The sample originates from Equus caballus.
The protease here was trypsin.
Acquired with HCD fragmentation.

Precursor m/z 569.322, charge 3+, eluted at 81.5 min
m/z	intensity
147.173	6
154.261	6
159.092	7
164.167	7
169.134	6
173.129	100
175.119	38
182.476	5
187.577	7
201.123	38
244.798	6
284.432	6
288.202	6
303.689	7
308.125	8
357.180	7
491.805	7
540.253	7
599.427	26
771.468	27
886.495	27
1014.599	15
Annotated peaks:
y1 +R 175.12
y2 +L 288.20
y5 +VVI 599.43
y7 +GD 771.47
y8 +D 886.50
y9 +K 1014.60
b2 +SL 201.12
a2 173.13
SYG internal 308.13
Interpretation: SLASYGLKDGDVVILR
Match confidence: 0.90
Modifications: none; Calculated monoisotopic mass: 1704.9410 Da; Share of listed intensity explained: 77%; Bond coverage: 7 of 15; Stretches of unproven order: S1-L2, A3-L7, G10-D11, V12-I14